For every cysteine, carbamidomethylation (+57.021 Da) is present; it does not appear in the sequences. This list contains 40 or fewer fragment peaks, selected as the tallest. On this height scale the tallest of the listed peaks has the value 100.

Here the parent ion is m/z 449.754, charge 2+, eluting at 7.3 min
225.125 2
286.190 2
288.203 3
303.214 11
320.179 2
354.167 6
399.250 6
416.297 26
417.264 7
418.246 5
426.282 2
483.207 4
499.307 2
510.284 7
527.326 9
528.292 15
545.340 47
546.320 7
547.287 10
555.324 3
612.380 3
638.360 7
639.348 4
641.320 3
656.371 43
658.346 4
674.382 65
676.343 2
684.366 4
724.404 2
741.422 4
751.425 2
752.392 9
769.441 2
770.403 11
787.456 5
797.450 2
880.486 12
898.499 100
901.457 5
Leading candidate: ELE(-18.01)EIRK, 45%; or E(-18.01)LEEIRK, 20%; or E(-18.01)LEELRK, 20%
Precursor neutral mass: 897.493 Da
What each peak is for the leading candidate:
* 898.499 = p
* 545.340 = y4
* 656.371 = y5
* 416.297 = y3
* 303.214 = y2
* 527.326 = y4-H2O
* 752.392 = b6
* 638.360 = y5-H2O
* 354.167 = b3
* 639.348 = y5-NH3
* 483.207 = b4
* 286.190 = y2-NH3
* 225.125 = b2-H2O
* 320.179 = y5-NH3^2

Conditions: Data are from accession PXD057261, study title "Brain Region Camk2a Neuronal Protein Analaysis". Sample species: Mus musculus. Peptides were produced with trypsin as the protease. Measurements were performed with timsTOF Pro as the instrument.